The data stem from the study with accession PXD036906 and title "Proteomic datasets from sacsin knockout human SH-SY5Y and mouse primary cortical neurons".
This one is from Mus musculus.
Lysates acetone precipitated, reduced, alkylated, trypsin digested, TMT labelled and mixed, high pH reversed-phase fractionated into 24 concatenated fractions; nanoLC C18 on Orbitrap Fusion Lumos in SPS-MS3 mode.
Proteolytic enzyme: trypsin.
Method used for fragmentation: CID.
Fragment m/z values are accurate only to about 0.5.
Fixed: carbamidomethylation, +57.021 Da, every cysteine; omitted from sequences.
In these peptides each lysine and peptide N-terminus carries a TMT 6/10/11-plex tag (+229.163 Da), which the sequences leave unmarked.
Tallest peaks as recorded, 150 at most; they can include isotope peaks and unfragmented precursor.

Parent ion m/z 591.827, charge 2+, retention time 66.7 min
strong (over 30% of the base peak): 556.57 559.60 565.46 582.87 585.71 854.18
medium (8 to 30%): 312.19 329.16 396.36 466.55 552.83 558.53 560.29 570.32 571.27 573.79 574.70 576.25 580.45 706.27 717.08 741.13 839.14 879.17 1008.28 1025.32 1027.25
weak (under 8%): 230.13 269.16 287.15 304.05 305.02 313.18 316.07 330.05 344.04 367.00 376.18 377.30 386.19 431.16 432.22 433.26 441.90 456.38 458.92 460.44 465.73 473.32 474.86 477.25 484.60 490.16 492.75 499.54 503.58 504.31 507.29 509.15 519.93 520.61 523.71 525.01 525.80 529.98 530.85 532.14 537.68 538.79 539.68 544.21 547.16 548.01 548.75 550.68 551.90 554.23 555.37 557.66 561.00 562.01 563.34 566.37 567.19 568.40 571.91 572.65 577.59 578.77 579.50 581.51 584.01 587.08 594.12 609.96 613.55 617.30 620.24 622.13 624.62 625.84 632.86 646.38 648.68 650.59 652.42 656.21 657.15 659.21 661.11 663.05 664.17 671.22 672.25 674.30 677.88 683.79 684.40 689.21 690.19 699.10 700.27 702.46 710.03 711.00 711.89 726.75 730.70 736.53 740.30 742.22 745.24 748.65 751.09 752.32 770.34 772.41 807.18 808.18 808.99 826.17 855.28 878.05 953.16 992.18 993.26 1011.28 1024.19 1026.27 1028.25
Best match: NSYFLPGR
Chance of being right: 95%
Calculated mass: 1181.6396 Da
Bond coverage: 5 of 7
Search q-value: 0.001
Observed mass: 1181.639 Da
Marked peaks: 316.07 is a1, 329.16 is y3, 344.04 is b1, 576.25 is b3-H2O, 582.87 is precursor-H2O++, 594.12 is b3, 741.13 is b4, 742.22 is b4 13C, 839.14 is y7, 854.18 is b5, 855.28 is b5 13C, 1008.28 is b7